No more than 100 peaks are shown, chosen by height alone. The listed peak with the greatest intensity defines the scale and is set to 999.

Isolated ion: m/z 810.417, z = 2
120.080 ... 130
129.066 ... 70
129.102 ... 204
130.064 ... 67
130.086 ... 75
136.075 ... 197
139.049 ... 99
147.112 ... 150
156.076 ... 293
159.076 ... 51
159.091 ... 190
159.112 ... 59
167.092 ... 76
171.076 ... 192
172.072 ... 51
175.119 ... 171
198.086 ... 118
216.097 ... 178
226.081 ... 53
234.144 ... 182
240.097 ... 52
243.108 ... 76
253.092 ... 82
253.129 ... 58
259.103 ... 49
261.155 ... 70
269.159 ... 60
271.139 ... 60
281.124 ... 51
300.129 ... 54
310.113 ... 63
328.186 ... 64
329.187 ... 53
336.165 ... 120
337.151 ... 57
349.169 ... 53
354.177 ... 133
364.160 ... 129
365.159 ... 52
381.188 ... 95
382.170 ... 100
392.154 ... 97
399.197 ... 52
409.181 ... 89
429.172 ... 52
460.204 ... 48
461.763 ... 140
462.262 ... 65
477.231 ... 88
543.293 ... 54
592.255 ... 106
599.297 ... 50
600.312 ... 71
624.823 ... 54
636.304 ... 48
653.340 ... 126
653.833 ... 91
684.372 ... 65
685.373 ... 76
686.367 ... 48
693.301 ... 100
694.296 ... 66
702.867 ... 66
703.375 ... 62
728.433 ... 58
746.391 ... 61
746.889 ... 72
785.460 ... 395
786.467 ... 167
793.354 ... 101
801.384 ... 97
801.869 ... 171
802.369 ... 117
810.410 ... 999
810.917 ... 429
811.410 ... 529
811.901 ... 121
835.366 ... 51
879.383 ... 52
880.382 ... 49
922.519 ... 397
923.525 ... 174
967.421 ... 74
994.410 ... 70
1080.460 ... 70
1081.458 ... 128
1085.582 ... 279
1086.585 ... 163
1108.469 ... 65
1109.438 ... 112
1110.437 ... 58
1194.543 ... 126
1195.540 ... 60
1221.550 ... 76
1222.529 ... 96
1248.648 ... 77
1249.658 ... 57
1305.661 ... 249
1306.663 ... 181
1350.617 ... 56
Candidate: GASVGYYHGNLNVLR
Probability correct: 0.99
Chemical formula: C72H110N22O21
Share of listed intensity explained: 45%
Bond coverage: 9 of 14
Measured neutral mass: 1618.819 Da
Order taken from the database: G1-A2, N10-L14
Explained peaks:
y1 +R: 175.119
y6: 728.433
y7 +G: 785.460
y8 +H: 922.519
y8++: 461.763
y9 +Y: 1085.582
y9++: 543.293
y10 +Y: 1248.648
y10++: 624.823
y11 +G: 1305.661
y11++: 653.340
y12++ +V: 702.867
y13++ +S: 746.391
b2 +GA: 129.066
b3 +S: 216.097
b8: 835.366
b3-H2O: 198.086
b5-H2O: 354.177
b8-H2O++: 409.181
precursor++: 810.410
int(GNLN): 399.197
Imm-Y: 136.075
y8++ 13C: 462.262
y12++ 13C: 703.375
y13++ 13C: 746.889
y7 13C: 786.467
precursor++ 13C: 810.917
y8 13C: 923.525
y9 13C: 1086.585
y10 13C: 1249.658
y11 13C: 1306.663

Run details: Sampled organism(s): Arabidopsis thaliana. The study looks for proteins that interact with QQS during Arabidopsis pollen development. Anther proteins from wild type and from plants overexpressing tagged QQS (35S:QQS-Flag or 35S:QQS-GFP) at flower stages 12-15 were immunoprecipitated with anti-Flag or GFP-Trap beads and analysed by mass spectrometry. Sample conditions: material: anthers; time: flower stage 12-15; extract: immunoprecipitate. Enzyme: trypsin. These are HCD spectra acquired on LTQ.